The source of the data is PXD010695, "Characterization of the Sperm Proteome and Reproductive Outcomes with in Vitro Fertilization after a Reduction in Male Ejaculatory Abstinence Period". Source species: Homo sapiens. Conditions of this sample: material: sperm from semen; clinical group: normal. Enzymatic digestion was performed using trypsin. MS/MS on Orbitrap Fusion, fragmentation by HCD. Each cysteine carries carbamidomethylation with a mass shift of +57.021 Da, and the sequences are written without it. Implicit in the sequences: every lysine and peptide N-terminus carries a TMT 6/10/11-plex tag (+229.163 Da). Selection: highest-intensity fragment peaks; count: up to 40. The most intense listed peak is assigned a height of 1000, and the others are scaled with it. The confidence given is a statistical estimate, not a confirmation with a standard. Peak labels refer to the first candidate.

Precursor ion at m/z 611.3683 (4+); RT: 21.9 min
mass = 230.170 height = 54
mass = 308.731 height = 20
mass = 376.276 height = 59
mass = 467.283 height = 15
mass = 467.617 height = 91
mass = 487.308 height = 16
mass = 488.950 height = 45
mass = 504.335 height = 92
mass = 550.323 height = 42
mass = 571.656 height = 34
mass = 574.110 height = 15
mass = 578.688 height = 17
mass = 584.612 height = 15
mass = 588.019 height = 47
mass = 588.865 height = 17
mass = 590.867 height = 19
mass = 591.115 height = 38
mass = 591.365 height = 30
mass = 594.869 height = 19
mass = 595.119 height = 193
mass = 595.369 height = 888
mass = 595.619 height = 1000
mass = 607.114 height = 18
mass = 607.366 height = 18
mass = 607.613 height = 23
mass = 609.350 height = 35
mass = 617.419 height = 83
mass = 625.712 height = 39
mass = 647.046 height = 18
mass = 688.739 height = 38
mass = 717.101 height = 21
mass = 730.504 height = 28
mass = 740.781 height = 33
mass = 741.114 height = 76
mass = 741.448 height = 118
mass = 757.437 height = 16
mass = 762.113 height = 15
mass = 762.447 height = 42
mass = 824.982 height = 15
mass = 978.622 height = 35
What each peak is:
y1	376.276
y2	504.335
y3	617.419
y4	730.504
y6	978.622
b6+++	488.950
b8+++	571.656
b9+++	609.350
b10+++	647.046
y2-NH3	487.308
precursor-CH4SO++++	595.369
precursor-NH3++++	607.114
intact tag	230.170
precursor-CH4SO++++ M+1	595.619
precursor-NH3++++ M+1	607.366
precursor-NH3++++ M+2	607.613
Assignment: M[+15.9949]KEEKDFTILQK (prob. 90%)
PTMs: oxidation on M1; Molecular formula: C99[13C]16H192N20[15N]4O30S; Precursor error: +2.7 ppm; Bond coverage: 5 of 11; Neutral mass: 2441.444 Da